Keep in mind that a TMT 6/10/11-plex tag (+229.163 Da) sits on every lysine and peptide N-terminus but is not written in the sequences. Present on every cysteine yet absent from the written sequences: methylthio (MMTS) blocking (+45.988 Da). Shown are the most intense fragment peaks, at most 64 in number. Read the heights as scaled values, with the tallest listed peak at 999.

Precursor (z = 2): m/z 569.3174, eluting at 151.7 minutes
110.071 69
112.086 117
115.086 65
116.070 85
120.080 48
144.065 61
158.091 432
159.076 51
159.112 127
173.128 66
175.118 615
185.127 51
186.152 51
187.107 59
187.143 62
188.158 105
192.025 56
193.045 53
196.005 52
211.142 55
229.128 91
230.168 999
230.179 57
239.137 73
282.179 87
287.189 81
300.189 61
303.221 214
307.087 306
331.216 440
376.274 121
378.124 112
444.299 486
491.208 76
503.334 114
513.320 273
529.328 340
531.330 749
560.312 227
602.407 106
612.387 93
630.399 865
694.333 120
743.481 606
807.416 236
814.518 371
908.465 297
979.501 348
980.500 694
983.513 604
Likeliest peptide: TLSVLACR
How sure: 0.99
Modifications: only the fixed ones; Chemical formula: C45[13C]4H89N12[15N]O13S2; Monoisotopic mass: 1136.6249 Da; Mass error: -4.1 ppm; Matched intensity: 69%; Bonds covered: 7 of 7; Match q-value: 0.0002; Neutral mass: 1136.620 Da; Order not fixed by the main ion series: none
Explained peaks:
175.118 → y1
694.333 → y6
807.416 → y7
331.216 → b1
444.299 → b2
531.330 → b3
630.399 → b4
743.481 → b5
814.518 → b6
158.091 → y1-17
307.087 → y2-17
378.124 → y3-17
491.208 → y4-17
513.320 → b3-18
612.387 → b4-18
303.221 → a1
503.334 → a3
602.407 → a4
560.312 → precursor-18^2+
159.112 → SV-28 internal
185.127 → LA internal
187.107 → SV internal
282.179 → LSV-18 internal
300.189 → LSV internal
112.086 → immonium R-17
230.168 → whole tag

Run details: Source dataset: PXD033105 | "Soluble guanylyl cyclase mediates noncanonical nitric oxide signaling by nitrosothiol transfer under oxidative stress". The study covers Mus musculus and Rattus norvegicus. Protein digestion was performed with trypsin. Analysis was carried out on Q Exactive HF.